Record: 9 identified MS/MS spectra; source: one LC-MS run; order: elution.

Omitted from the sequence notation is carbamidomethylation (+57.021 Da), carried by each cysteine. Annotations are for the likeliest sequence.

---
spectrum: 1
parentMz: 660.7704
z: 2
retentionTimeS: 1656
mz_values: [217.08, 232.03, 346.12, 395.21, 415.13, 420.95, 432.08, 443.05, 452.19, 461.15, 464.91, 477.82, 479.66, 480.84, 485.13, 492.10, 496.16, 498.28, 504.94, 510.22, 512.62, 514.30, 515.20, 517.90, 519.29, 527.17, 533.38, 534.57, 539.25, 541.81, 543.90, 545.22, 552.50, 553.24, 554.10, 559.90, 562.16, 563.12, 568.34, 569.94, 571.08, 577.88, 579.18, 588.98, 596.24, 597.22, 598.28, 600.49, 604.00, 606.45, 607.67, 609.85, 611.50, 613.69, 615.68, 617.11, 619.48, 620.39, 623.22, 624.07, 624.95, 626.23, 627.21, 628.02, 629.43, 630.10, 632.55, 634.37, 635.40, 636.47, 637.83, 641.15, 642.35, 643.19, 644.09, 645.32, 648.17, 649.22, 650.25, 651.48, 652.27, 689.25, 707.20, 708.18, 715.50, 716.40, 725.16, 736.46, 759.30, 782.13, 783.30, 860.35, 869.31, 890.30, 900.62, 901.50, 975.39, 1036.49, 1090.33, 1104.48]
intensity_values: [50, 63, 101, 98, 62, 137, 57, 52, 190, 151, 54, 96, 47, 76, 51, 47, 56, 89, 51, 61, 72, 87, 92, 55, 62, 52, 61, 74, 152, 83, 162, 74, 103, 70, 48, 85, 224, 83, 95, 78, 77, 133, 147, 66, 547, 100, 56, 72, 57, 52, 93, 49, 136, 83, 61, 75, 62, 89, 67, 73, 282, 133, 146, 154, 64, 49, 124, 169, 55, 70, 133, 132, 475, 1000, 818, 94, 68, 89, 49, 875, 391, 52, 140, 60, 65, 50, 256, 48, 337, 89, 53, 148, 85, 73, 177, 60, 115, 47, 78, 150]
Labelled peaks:
232.03 y2
395.21 y3
452.19 y4
539.25 y5
596.24 y6
759.30 y7
860.35 y8
975.39 y9
1104.48 y10
217.08 b2
346.12 b3
461.15 b4
562.16 b5
725.16 b6
782.13 b7
869.31 b8
579.18 y6-NH3
443.05 b4-H2O
707.20 b6-H2O
651.48 prec-H2O^2
563.12 b5 isotope
597.22 y6 isotope
708.18 b6-H2O isotope
783.30 b7 isotope
Match: SEEDTYGSGYGR (secure)
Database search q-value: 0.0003

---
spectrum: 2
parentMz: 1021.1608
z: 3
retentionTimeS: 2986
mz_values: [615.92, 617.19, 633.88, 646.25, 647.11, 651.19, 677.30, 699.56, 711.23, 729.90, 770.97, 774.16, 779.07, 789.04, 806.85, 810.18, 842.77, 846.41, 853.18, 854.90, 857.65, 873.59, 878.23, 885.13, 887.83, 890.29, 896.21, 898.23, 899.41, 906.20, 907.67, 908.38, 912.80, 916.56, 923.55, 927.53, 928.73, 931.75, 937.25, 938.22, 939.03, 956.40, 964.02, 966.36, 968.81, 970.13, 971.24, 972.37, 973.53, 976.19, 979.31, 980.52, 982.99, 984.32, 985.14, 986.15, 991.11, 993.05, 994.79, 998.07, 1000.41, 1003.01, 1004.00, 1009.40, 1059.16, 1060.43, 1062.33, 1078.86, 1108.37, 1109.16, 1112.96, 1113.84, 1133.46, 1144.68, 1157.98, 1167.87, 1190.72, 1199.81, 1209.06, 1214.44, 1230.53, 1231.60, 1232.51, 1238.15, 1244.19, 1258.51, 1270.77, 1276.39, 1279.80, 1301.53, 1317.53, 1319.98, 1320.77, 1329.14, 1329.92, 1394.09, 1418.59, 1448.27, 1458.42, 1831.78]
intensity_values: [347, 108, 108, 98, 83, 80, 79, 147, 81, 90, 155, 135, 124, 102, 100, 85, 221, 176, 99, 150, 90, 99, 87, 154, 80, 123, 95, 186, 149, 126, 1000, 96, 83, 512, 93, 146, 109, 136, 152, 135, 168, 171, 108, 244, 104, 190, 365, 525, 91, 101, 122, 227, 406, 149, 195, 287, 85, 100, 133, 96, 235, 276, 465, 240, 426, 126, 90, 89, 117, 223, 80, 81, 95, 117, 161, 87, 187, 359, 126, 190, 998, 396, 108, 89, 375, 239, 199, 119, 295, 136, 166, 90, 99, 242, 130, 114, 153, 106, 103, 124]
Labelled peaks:
646.25 y6
1062.33 y10
1133.46 y11
1230.53 y12
615.92 y12^2
1317.53 y13
1418.59 y14
1059.16 y20^2
1157.98 y22^2
846.41 b9
1831.78 b18
916.56 b18^2
1000.41 b20^2
1244.19 b25^2
1279.80 b26^2
1329.14 b27^2
1458.42 b29^2
927.53 b10-H2O
907.67 b18-H2O^2
1199.81 b24-H2O^2
1270.77 b26-H2O^2 or a13
928.73 b10-H2O isotope
1231.60 y12 isotope
Match: SATSTVAEVVPQKDTETSPADETAAAVEEK (secure)
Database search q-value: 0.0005

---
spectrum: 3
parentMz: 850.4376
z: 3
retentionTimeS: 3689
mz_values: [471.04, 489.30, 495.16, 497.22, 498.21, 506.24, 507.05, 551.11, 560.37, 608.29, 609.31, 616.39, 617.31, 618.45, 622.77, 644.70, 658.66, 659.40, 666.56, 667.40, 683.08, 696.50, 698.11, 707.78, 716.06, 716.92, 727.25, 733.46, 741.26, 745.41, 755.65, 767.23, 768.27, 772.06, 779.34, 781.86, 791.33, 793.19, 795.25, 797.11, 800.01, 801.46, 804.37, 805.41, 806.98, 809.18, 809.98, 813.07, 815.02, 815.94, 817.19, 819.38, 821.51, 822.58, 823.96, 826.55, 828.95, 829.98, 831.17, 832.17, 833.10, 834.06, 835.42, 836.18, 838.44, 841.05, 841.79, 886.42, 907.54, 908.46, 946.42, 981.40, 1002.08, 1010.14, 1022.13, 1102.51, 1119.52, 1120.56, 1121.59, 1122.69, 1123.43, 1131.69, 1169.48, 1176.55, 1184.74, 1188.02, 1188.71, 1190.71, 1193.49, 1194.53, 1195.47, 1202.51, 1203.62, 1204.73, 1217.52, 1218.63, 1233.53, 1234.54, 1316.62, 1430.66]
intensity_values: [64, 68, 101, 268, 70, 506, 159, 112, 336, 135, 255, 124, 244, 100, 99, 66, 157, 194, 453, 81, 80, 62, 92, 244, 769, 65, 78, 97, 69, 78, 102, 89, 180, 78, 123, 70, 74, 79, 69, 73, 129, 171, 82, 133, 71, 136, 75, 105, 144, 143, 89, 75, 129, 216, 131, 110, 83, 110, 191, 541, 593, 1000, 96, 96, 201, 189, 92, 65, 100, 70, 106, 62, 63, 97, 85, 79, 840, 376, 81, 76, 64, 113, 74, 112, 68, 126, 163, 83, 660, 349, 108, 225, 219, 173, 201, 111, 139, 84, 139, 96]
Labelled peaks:
616.39 y5
779.34 y6
907.54 y8
1119.52 y10
1233.53 y11
617.31 y11^2
666.56 y12^2
1217.52 b11
609.31 b11^2
1316.62 b12
1430.66 b13
716.06 b13^2
1131.69 b21^2
1188.02 b22^2
1102.51 y10-NH3
1002.08 b19-H2O^2
813.07 b15-H2O^2 or y22^3
908.46 y8 isotope
1120.56 y10 isotope
1234.54 y11 isotope
Match: IVEQGPHDELVVNPDGAYSQLIR (secure)
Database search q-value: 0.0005

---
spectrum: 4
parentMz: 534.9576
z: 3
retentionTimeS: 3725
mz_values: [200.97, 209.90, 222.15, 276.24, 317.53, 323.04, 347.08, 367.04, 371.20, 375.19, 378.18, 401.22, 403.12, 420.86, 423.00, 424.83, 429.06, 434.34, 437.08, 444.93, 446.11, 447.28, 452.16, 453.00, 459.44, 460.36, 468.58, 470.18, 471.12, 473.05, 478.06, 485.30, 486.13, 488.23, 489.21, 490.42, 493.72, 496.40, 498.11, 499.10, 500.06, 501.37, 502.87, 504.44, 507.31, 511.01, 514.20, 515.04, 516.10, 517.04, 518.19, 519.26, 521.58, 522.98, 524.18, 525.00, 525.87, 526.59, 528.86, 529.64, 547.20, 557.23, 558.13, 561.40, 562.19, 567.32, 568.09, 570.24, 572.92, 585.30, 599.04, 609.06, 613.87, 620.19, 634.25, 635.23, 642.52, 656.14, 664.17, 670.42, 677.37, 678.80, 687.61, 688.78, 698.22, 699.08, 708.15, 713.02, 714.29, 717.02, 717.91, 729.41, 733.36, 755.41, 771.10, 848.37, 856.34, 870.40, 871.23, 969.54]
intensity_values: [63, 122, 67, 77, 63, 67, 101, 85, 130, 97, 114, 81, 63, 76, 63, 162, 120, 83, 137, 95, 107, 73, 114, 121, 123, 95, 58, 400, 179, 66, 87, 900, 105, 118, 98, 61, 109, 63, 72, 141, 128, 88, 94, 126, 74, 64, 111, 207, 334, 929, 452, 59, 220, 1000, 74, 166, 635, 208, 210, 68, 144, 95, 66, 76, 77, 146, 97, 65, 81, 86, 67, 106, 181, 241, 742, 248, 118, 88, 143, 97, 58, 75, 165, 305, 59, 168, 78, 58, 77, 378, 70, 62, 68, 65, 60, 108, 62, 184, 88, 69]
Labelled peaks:
276.24 y2
347.08 y3
446.11 y4
547.20 y5
634.25 y6
733.36 y7
848.37 y8
424.83 y8^2
517.04 y10^2
567.32 y11^2
717.02 y14^2
470.18 b5
755.41 b8
378.18 b8^2
870.40 b9
969.54 b10
485.30 b10^2
635.23 y6 isotope
871.23 b9 isotope
Match: AVDAITLADVSTVAEK (secure)
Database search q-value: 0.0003

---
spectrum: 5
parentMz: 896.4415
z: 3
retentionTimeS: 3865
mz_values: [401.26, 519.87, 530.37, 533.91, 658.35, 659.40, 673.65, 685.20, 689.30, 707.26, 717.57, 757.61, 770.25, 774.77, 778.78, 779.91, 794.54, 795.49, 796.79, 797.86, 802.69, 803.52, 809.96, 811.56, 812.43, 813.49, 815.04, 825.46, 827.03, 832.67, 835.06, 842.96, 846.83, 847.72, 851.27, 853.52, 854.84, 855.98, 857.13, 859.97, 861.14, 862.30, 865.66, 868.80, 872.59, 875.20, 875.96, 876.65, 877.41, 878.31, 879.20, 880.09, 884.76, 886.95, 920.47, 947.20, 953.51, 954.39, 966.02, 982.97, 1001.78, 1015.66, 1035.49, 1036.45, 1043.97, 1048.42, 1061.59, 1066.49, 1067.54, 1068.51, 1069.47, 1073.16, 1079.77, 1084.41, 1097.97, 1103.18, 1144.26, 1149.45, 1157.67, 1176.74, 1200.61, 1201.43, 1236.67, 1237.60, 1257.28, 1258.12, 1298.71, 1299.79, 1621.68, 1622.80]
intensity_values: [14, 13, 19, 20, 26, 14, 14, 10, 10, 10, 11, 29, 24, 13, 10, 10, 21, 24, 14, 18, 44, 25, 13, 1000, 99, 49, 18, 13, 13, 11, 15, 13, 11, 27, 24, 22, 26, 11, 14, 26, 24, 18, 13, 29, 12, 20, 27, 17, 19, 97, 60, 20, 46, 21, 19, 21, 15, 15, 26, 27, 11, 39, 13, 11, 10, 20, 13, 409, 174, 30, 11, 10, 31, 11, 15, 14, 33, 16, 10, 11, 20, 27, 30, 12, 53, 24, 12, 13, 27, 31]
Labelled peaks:
658.35 y5
757.61 y6
1236.67 y10
1621.68 y13
811.56 y13^2
947.20 y16^2
795.49 b8
1066.49 b11
966.02 b18^2
1015.66 b19^2
1079.77 b20^2
1144.26 b21^2
878.31 b9-H2O
659.40 y5 isotope
879.20 b9-H2O isotope
1067.54 b11 isotope
1237.60 y10 isotope
1622.80 y13 isotope
Match: VGSHITEATGIPCQSNDYVQELLR (secure)
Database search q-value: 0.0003

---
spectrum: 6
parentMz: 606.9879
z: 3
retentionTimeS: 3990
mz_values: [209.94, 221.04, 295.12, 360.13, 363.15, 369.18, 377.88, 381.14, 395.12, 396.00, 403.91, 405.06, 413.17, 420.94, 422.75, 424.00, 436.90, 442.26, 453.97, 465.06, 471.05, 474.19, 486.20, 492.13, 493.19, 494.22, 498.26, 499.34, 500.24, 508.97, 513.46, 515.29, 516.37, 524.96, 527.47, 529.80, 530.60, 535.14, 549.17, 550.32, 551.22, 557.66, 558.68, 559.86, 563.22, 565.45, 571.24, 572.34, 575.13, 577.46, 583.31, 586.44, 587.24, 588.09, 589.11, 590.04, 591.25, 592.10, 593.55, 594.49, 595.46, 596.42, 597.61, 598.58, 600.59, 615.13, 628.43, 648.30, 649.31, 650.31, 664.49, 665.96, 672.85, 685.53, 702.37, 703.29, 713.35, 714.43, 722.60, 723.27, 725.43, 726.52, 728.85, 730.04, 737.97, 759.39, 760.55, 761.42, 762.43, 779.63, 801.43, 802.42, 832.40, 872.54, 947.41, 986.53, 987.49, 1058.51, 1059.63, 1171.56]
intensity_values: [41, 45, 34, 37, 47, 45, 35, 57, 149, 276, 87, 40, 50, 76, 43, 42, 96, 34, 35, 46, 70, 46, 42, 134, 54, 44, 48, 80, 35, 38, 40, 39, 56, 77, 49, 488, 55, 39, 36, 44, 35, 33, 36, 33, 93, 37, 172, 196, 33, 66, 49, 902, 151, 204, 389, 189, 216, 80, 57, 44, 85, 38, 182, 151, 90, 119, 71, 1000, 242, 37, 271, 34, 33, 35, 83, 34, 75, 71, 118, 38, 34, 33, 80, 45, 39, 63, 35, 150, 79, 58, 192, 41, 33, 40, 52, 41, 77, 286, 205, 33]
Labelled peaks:
363.15 y3
492.13 y4
591.25 y5
648.30 y6
761.42 y7
832.40 y8
947.41 y9
360.13 b3
589.11 b6
702.37 b7
759.39 b8
872.54 b9
436.90 b9^2
987.49 b10
1058.51 b11
529.80 b11^2
1171.56 b12
586.44 b12^2
615.13 b13^2
664.49 b14^2
571.24 b6-H2O
493.19 y4 isotope
590.04 b6 isotope
592.10 y5 isotope
649.31 y6 isotope
703.29 b7 isotope
760.55 b8 isotope
762.43 y7 isotope
1059.63 b11 isotope
Match: VPYTAGIGLDAIGVETDK (secure)
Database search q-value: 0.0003

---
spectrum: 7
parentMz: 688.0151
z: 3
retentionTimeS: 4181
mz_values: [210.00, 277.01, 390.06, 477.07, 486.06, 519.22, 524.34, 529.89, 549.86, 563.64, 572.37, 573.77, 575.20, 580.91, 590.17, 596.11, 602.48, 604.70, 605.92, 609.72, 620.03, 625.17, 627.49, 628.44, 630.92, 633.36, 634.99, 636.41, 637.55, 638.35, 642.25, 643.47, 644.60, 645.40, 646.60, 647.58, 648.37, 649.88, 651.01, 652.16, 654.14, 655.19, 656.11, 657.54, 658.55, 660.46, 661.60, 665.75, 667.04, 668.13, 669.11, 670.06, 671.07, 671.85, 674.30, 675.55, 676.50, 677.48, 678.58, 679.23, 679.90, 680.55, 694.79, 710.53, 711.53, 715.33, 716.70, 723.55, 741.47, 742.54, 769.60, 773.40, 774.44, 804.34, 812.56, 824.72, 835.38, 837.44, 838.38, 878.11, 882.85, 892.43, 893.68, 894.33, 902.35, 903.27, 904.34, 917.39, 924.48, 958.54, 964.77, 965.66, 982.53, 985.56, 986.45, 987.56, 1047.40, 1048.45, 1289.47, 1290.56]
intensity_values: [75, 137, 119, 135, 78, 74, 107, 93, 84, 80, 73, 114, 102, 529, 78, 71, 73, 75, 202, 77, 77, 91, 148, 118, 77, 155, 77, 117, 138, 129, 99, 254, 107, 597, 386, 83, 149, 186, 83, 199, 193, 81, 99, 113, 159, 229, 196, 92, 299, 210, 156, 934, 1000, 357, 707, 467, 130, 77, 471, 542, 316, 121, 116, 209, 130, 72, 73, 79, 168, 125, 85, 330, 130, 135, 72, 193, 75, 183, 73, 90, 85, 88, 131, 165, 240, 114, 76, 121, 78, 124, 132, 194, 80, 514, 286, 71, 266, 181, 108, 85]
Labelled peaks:
674.30 y6
773.40 y7
902.35 y8
882.85 y16^2
575.20 b6
804.34 b8
1047.40 b10
524.34 b10^2
580.91 b11^2
1289.47 b12
645.40 b12^2
694.79 b13^2
723.55 b14^2
837.44 b16^2
958.54 b18^2
636.41 b12-H2O^2
774.44 y7 isotope
903.27 y8 isotope
1048.45 b10 isotope
1290.56 b12 isotope
Match: SPLGGYTQDQLEVGDILEK (probable)
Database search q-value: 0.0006

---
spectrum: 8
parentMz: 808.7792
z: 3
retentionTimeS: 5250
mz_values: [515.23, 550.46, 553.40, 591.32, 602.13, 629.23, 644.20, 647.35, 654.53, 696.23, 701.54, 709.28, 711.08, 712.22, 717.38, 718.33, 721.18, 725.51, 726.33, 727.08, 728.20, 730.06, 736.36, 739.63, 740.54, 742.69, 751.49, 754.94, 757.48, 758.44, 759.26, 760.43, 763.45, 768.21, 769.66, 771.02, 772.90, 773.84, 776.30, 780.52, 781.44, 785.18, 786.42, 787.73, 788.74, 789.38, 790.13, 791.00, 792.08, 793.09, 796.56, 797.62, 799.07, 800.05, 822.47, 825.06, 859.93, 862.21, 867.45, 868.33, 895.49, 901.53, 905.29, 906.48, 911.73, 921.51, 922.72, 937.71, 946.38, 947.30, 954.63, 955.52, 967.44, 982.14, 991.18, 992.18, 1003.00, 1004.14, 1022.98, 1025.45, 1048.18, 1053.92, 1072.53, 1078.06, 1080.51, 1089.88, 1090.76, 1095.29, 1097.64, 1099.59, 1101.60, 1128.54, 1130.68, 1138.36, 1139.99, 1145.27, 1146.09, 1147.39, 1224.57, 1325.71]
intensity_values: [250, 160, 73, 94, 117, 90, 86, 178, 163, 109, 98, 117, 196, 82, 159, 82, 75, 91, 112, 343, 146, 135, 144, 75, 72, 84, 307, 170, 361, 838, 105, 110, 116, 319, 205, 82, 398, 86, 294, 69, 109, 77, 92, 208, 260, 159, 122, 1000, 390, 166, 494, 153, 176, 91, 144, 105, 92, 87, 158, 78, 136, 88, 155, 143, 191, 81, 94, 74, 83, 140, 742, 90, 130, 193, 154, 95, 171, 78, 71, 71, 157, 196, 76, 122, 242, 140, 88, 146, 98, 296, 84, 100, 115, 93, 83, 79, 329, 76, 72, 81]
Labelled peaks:
647.35 y7
776.30 y8
1099.59 y11
991.18 y20^2
515.23 b6
895.49 b10
1224.57 b13
1325.71 b14
768.21 b16^2
825.06 b17^2
1003.00 b21^2
937.71 b20-H2O^2
Match: GDGTLAPVAIELSTPLLEGGLTTAK (probable)
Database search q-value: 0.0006

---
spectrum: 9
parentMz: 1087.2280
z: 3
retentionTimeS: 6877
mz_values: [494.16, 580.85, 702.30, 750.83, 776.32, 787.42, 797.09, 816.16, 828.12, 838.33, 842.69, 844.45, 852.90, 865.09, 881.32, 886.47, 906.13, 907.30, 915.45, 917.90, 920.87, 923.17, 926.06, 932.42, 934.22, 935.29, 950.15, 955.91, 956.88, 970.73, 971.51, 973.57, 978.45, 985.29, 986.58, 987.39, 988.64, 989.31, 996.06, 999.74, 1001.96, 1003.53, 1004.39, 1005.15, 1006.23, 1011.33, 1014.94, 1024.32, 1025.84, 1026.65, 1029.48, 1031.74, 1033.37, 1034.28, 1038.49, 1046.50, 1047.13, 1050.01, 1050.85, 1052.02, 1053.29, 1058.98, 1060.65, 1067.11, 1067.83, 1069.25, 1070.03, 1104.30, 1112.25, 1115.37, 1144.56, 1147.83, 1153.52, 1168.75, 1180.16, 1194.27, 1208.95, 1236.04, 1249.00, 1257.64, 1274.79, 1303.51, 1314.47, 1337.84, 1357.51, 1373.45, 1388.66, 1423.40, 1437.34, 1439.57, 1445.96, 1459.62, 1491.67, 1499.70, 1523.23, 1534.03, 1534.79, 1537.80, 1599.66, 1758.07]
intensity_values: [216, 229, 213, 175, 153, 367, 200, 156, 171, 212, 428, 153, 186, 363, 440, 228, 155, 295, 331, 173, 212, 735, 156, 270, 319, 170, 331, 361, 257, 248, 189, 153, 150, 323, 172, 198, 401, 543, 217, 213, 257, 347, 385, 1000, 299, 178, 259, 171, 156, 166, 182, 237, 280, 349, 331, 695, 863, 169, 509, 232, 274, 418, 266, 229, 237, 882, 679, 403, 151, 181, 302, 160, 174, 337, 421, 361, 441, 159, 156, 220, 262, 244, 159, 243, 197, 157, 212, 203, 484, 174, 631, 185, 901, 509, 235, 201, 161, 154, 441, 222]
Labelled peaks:
787.42 y7
844.45 y8
915.45 y9
1029.48 y10
1144.56 y11
1257.64 y12
881.32 y16^2
1147.83 y21^2
1445.96 y27^2
1499.70 b15
750.83 b15^2
920.87 b18^2
1001.96 b19^2
1058.98 b20^2
1208.95 b23^2
Match: NIAAPLDPSSFSDAIVQIYLDNAGDLELVAK (probable)
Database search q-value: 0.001

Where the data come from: The protease here was trypsin. MS2 fragmentation method: CID. Fragment tolerance: 0.5 m/z.